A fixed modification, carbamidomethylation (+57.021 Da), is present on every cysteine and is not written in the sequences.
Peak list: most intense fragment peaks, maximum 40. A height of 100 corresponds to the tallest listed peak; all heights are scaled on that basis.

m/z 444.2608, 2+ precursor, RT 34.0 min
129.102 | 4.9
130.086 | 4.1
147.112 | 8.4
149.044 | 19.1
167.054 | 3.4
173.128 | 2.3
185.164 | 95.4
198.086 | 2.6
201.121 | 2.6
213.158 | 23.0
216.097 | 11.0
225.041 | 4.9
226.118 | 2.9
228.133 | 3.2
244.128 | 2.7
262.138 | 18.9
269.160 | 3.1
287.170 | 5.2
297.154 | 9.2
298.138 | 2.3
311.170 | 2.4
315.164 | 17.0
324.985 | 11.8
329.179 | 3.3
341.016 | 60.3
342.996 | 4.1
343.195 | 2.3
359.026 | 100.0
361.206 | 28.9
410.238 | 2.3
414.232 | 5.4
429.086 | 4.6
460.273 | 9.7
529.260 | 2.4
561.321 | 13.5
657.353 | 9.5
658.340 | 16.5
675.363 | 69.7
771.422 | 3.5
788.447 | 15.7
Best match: VLNTVVN[Deamidated]K (prob. 0.99)
Precursor error: -6.0 ppm; Explained intensity: 63%; Cleavages seen: 7 of 7; Observed mass: 886.507 Da
Annotation:
  185.164 a2
  675.363 y6
  361.206 y3
  213.158 b2
  262.138 y2
  315.164 internal NTV
  658.340 y6-NH3
  788.447 y7
  561.321 y5
  216.097 internal NT
  460.273 y4
  657.353 y6-H2O
  297.154 internal NTV-H2O
  147.112 y1
  414.232 internal NTVV
  129.102 y1-H2O
  130.086 y1-NH3
  771.422 y7-NH3
  329.179 y6-H2O++
  228.133 internal LN
  244.128 y2-H2O
  201.121 internal TV
  198.086 internal NT-H2O
  343.195 y3-H2O
  173.128 internal TV-CO
  410.238 b4-H2O

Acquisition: The specimen is from Homo sapiens. Protease for the digest: trypsin. MS2 fragmentation method: HCD.